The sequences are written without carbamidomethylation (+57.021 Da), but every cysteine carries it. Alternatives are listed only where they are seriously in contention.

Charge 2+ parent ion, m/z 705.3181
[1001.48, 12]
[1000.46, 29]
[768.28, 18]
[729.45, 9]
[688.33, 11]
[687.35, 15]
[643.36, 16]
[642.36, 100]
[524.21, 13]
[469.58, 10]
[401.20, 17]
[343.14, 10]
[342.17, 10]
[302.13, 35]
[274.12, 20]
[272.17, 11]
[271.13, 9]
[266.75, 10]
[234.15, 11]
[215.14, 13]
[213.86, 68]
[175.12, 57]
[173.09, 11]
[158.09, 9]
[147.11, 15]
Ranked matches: {"[Acetyl]-TEHNEDPQIER": "high, 90%"}
Chemical formula: C57H88N18O24
Calculated monoisotopic mass: 1408.6219 Da
Intensity explained: 42%
Bonds covered: 4 of 10
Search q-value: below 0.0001
From protein: Cell division protein FtsQ (ftsQ, P9WNA1)
Residues: 2-12
Observed mass: 1408.622 Da
Residues whose order the peaks leave open: T1-H3, E5-D6, P7-E10
Identified fragments: 175.12 y1 | 642.36 y5 | 1000.46 y8 | 524.21 b4 | 768.28 b6 | 158.09 y1-NH3

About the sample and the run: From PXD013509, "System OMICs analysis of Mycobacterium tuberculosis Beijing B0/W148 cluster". The material is from Mycobacterium tuberculosis. Experimental condition: material: cells; medium: Middlebrook 7H9 with OADC; extract: whole-cell lysate, in-gel trypsin digest. Peptides were produced with trypsin as the protease. MS instrument: Q Exactive.